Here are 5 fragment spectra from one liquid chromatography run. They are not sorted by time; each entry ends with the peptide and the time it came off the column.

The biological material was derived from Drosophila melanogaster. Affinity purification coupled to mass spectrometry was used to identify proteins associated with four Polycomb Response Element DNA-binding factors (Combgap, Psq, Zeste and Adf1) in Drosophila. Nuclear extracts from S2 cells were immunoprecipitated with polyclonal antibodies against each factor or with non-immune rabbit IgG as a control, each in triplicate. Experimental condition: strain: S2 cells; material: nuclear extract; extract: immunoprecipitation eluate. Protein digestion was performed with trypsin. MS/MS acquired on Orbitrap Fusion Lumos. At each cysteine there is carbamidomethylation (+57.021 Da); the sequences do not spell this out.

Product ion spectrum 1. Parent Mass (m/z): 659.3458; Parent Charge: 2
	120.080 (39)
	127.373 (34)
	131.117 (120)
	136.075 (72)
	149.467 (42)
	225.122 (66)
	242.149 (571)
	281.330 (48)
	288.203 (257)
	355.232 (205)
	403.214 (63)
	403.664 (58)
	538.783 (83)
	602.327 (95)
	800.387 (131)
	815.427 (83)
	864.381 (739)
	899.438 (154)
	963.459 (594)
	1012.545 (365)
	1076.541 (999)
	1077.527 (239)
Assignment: LQLVDM(+15.99)AQDLR
Conf.: confident, 99%
Could also be: none
Explained peaks: 1076.54 -> y9, 864.38 -> y7, 963.46 -> y8, 242.15 -> b2, 1012.55 -> y9-CH4SO, 288.20 -> y2, 355.23 -> b3, 800.39 -> y7-CH4SO, 602.33 -> y5, 538.78 -> y9++, 225.12 -> b2-NH3
RT (min): 42.1

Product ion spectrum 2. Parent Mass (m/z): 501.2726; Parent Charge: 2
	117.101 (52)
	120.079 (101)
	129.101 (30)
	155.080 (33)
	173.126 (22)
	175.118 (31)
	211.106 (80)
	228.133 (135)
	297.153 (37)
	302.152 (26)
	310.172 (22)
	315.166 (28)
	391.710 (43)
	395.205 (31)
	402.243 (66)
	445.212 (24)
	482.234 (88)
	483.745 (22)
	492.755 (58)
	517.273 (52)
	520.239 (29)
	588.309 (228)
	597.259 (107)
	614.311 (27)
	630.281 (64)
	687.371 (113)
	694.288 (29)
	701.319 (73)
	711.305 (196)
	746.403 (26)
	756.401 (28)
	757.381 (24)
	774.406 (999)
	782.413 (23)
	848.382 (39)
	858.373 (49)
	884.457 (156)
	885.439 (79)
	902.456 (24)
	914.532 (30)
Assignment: VQSVADLNR
Conf.: confident, 99%
Could also be: none
Explained peaks: 774.41 -> y7, 588.31 -> y5, 884.46 -> y8-H2O, 228.13 -> b2, 687.37 -> y6, 211.11 -> b2-NH3, 885.44 -> y8-NH3, 402.24 -> y3, 492.76 -> precursor-NH3++, 517.27 -> y4, 297.15 -> b3-H2O, 175.12 -> y1, 315.17 -> b3, 756.40 -> y7-H2O, 757.38 -> y7-NH3, 902.46 -> y8
Probably co-isolated: SGFNDSYGR, charge 2, m/z 501.72; its peaks: 482.23 -> y4, 597.26 -> y5, 711.31 -> y6, 858.37 -> y7
RT (min): 21.8

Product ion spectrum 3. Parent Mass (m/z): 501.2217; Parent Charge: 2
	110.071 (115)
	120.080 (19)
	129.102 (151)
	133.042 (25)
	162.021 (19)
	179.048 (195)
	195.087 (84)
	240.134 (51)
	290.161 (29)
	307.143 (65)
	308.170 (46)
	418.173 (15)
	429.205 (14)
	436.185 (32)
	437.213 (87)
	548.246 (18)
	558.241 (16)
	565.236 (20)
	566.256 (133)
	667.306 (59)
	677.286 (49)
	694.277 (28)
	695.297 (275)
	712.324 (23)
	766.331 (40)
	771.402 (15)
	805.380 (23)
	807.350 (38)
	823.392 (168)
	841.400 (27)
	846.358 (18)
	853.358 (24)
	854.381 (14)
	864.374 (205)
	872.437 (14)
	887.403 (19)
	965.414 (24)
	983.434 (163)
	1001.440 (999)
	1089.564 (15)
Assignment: HGLEEEKC
Conf.: confident, 99%
Could also be: none
Explained peaks: 1001.44 -> precursor, 695.30 -> b6, 864.37 -> y7, 179.05 -> y1, 823.39 -> b7, 566.26 -> b5, 110.07 -> Imm-H, 437.21 -> b4, 195.09 -> b2, 307.14 -> y2, 667.31 -> a6, 677.29 -> b6-H2O, 308.17 -> b3, 807.35 -> y6, 436.19 -> y3, 290.16 -> b3-H2O, 694.28 -> y5, 133.04 -> Imm-C(cam), 805.38 -> b7-H2O, 548.25 -> b5-H2O, 846.36 -> y7-H2O, 418.17 -> y3-H2O
RT (min): 14.6

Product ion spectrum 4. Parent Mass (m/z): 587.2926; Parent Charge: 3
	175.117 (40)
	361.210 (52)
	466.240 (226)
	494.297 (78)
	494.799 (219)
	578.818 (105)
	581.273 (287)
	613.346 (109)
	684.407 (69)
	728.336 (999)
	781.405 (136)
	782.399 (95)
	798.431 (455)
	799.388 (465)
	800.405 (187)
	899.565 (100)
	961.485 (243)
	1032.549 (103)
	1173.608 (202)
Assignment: KLEIEANYAFDQYR
Conf.: confident, 99%
Could also be: none
Explained peaks: 728.34 -> y5, 799.39 -> y6, 798.43 -> b7, 581.27 -> y4, 961.49 -> b8, 466.24 -> y3, 781.41 -> b7-NH3, 613.35 -> b5, 1032.55 -> b9, 175.12 -> y1
RT (min): 47.2

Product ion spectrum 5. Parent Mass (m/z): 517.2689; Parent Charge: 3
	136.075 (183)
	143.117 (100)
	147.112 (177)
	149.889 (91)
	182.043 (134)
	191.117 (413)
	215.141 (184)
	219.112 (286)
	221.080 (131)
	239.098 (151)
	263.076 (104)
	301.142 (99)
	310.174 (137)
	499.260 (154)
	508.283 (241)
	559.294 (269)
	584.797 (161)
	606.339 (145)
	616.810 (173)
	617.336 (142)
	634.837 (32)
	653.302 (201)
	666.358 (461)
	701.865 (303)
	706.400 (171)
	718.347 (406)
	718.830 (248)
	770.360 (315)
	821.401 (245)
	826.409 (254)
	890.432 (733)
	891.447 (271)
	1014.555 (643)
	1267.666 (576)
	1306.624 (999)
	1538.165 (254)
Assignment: FAVDVKPEEIQM(+15.99)K
Conf.: confident, 99%
Could also be: none
Explained peaks: 890.43 -> y7, 666.36 -> y11++, 191.12 -> a2, 701.87 -> y12++, 219.11 -> b2, 559.29 -> y9++, 147.11 -> y1, 616.81 -> y10++, 499.26 -> b9-H2O++
RT (min): 32.9